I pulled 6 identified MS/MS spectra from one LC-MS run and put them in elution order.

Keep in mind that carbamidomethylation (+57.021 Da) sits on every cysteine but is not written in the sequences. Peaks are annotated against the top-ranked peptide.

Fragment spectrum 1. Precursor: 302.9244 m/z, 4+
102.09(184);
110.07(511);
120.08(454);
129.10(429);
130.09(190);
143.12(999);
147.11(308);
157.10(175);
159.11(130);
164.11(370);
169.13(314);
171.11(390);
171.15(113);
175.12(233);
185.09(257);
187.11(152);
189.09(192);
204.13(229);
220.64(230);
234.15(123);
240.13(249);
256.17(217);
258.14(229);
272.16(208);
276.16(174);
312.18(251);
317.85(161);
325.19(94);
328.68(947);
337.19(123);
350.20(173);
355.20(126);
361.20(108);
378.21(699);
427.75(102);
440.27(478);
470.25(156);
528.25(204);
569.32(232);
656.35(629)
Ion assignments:
m/z 110.07: immonium H
m/z 129.10: y1-18
m/z 130.09: y1-17
m/z 143.12: a2
m/z 147.11: y1
m/z 157.10: int SP-28
m/z 159.11: int VS-28
m/z 171.11: b2
m/z 185.09: int SP
m/z 187.11: int VS
m/z 220.64: y3(2+)
m/z 240.13: b3-18
m/z 258.14: b3
m/z 276.16: y4-18(2+)
m/z 317.85: y8(3+)
m/z 328.68: y5(2+)
m/z 337.19: b4-18
m/z 355.20: b4
m/z 378.21: y6(2+)
m/z 427.75: y7(2+)
m/z 440.27: y3
m/z 569.32: y4
m/z 656.35: y5
Match: GISPVVSEHRK
Confidence in the match: 99%

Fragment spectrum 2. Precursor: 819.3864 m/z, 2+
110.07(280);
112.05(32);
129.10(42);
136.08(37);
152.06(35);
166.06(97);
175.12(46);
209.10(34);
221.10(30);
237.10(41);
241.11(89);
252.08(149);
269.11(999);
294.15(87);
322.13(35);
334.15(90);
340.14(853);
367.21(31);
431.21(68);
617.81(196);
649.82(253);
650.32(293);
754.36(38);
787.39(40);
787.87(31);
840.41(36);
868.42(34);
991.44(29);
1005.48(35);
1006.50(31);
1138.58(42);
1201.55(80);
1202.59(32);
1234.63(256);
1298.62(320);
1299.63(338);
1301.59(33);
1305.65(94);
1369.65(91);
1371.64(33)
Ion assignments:
m/z 110.07: immonium H
m/z 129.10: y1-18
m/z 209.10: int HA
m/z 241.11: a2
m/z 269.11: b2
m/z 294.15: y2
m/z 322.13: b3-18
m/z 340.14: b3
m/z 367.21: y3-64
m/z 431.21: y3
m/z 617.81: y11-64(2+)
m/z 649.82: y11(2+)
m/z 650.32: y11(2+) isotope
m/z 991.44: y8
m/z 1234.63: y11-64
m/z 1298.62: y11
m/z 1299.63: y11 isotope
m/z 1369.65: y12
Match: MHAPPINMESVHM[+15.9949]K
Confidence in the match: 90%

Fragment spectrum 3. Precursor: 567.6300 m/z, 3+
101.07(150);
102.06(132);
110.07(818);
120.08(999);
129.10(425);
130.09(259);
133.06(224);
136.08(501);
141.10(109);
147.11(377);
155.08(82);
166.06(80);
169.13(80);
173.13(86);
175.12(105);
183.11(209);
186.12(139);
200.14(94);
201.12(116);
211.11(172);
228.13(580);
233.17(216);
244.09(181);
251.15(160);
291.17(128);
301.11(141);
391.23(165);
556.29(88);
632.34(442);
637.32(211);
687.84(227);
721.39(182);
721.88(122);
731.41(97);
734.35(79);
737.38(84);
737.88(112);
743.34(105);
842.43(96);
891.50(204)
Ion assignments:
m/z 101.07: immonium Q
m/z 110.07: immonium H
m/z 120.08: immonium F
m/z 129.10: y1-18
m/z 130.09: y1-17
m/z 136.08: immonium Y
m/z 147.11: y1
m/z 155.08: int PG
m/z 173.13: int VT-28
m/z 183.11: int VT-18
m/z 200.14: a2
m/z 201.12: int VT
m/z 211.11: b2-17
m/z 228.13: b2
m/z 391.23: y3
m/z 632.34: y6
m/z 637.32: y12(2+)
m/z 687.84: y13(2+)
m/z 731.41: y7
m/z 737.38: y14(2+)
m/z 737.88: y14(2+) isotope
Match: LNVTYGGHQVPGSPFK
Confidence in the match: 90%

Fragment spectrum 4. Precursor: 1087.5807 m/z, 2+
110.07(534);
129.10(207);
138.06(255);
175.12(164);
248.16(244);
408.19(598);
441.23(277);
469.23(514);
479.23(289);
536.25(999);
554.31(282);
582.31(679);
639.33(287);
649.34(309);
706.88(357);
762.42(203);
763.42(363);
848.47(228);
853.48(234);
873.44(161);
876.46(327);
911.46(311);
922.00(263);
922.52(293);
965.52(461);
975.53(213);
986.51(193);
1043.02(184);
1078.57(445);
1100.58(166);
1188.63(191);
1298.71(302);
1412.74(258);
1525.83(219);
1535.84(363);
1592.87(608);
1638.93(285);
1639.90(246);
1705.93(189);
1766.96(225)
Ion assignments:
m/z 110.07: immonium H
m/z 129.10: y1-18
m/z 248.16: y2
m/z 408.19: y3
m/z 441.23: a4
m/z 469.23: b4
m/z 479.23: y4
m/z 536.25: y5
m/z 554.31: a5
m/z 582.31: b5
m/z 639.33: b6
m/z 649.34: y6
m/z 706.88: b13(2+)
m/z 762.42: y7
m/z 763.42: b14(2+)
m/z 848.47: b16(2+)
m/z 853.48: y16(2+)
m/z 873.44: b8
m/z 876.46: y8
m/z 922.00: y17(2+)
m/z 965.52: y18(2+)
m/z 975.53: y9
m/z 986.51: b9
m/z 1078.57: p-18(2+)
m/z 1100.58: b10
m/z 1188.63: y11
m/z 1298.71: b12
m/z 1412.74: b13
m/z 1525.83: b14
m/z 1535.84: y14
m/z 1592.87: y15
m/z 1638.93: b15
m/z 1705.93: y16
m/z 1766.96: b17
Match: IMSHLGPHLNVVNLLGACTK
Confidence in the match: 99%

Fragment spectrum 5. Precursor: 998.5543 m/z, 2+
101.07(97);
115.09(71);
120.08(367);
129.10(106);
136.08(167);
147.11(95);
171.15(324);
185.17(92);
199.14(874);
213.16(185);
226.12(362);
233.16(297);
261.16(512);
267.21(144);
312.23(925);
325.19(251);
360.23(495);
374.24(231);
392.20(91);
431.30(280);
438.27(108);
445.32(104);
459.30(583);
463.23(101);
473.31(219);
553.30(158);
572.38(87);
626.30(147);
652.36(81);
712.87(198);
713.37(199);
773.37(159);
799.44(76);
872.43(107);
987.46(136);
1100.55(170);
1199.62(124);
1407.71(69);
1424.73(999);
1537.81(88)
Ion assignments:
m/z 101.07: immonium Q
m/z 120.08: immonium F
m/z 129.10: y1-18
m/z 136.08: immonium Y
m/z 147.11: y1
m/z 171.15: a2
m/z 185.17: int VI-28
m/z 199.14: b2
m/z 213.16: int VI
m/z 226.12: int PQ
m/z 233.16: int IF-28
m/z 261.16: int IF
m/z 312.23: b3
m/z 325.19: int PQV
m/z 360.23: int VIF
m/z 374.24: int IFL
m/z 392.20: y3
m/z 431.30: a4
m/z 438.27: int LPQV
m/z 459.30: b4
m/z 463.23: y4
m/z 473.31: int VIFL
m/z 553.30: int PQVLD
m/z 572.38: b5
m/z 626.30: y5
m/z 652.36: int PQVLDV
m/z 712.87: y12(2+)
m/z 713.37: y12(2+) isotope
m/z 773.37: y6
m/z 872.43: y7
m/z 987.46: y8
m/z 1100.55: y9
m/z 1199.62: y10
m/z 1407.71: y12-17
m/z 1424.73: y12
m/z 1537.81: y13
Match: VVIFLPQVLDVFYANMK
Confidence in the match: 99%

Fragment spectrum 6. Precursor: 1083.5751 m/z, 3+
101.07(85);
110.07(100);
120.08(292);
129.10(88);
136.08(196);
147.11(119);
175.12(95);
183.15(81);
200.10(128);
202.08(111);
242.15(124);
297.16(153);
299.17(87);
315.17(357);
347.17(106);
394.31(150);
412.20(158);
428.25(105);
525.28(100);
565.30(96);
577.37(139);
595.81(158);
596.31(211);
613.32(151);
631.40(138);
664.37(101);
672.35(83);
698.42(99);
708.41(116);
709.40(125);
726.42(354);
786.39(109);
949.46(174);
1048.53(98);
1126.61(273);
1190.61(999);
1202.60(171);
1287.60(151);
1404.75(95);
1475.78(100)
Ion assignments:
m/z 101.07: immonium Q
m/z 120.08: immonium F
m/z 129.10: y1-18
m/z 136.08: immonium Y
m/z 147.11: y1
m/z 202.08: b2
m/z 242.15: int LQ
m/z 297.16: b3-18
m/z 299.17: int LQG
m/z 315.17: b3
m/z 412.20: int PWQ
m/z 428.25: b4
m/z 525.28: int IPWQ
m/z 565.30: y5
m/z 595.81: y11(2+)
m/z 596.31: b6-17
m/z 664.37: y6
m/z 698.42: a7
m/z 708.41: b7-18
m/z 709.40: b7-17
m/z 726.42: b7
m/z 786.39: int PWQLFN
m/z 1126.61: y11-64
m/z 1190.61: y11
m/z 1404.75: y13
m/z 1475.78: y14
Match: NSILQGIPWQLFNYVATIPDNSIVLM[+15.9949]ASK
Confidence in the match: 90%

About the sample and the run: The sample originates from Homo sapiens. Ions fragmented via HCD.